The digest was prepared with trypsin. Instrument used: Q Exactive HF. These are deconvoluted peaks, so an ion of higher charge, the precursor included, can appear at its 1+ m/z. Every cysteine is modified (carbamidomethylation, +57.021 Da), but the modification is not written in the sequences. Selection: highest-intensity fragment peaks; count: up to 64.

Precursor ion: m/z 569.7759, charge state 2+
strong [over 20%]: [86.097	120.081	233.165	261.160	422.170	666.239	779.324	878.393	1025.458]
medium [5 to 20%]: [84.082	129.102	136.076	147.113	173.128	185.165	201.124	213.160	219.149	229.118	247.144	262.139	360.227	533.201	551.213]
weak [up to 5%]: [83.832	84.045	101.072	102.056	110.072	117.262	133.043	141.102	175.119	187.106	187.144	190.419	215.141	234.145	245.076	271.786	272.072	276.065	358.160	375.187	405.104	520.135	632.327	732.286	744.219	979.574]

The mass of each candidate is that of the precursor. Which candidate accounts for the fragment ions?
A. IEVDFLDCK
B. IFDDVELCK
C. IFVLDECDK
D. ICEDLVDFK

Choice C, IFVLDECDK. Tally of matched b and y ions: 3 for A, 4 for B, 10 for C and 2 for D.

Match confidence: 0.99
Labelled peaks:
ion	m/z
imm. E-H2O	84.045
imm. K-NH3	84.082
imm. L/I	86.097
imm. E	102.056
imm. F	120.081
y1-H2O	129.102
imm. C(cam)	133.043
y1	147.113
int(VL-CO)	185.165
int(LD-CO)	201.124
int(VL)	213.160
int(FV-CO)	219.149
int(LD)	229.118
a2	233.165
int(DE)	245.076
int(FV)	247.144
b2	261.160
y2	262.139
int(CD)	276.065
int(LDE)	358.160
b3	360.227
y3	422.170
int(DECD)	520.135
y4-H2O	533.201
y4	551.213
y5	666.239
y6	779.324
y7	878.393
y8	1025.458